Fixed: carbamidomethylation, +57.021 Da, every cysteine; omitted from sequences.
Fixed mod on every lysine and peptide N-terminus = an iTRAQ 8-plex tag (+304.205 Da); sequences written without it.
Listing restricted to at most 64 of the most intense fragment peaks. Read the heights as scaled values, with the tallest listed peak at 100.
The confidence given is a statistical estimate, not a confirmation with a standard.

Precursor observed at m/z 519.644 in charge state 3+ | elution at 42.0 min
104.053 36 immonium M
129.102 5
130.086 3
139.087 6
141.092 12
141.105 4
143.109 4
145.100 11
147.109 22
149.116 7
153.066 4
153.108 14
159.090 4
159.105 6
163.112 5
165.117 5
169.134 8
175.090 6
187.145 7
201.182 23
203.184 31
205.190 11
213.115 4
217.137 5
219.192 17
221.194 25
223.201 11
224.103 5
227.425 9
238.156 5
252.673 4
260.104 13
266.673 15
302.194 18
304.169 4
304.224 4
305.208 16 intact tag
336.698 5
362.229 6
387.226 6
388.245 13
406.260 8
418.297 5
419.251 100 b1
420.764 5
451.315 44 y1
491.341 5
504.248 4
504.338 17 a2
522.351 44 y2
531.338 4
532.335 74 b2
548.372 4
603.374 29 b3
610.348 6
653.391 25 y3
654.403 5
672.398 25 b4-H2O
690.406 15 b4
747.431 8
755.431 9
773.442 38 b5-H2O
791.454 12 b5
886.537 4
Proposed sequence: NIASTLMAK - very strong, 99%
Mods: only the fixed ones
Chemical formula: C54[13C]14H121N17[15N]2O19S
Intensity explained: 52%
Bond coverage: 8 of 8
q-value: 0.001
From protein: Pre-mRNA-processing factor 6 (PRPF6, A0A8C2NRB5)
Precursor neutral mass: 1555.910 Da
Residues whose order the peaks leave open: none

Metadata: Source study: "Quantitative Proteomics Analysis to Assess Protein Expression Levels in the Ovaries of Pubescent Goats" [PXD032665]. Organism(s): Capra hircus. Sample details: strain: Anhui white goat; material: ovary; itraq mix: prepubertal and pubertal ovaries. The peptides come from proteins digested with trypsin. Spectra from Q Exactive HF.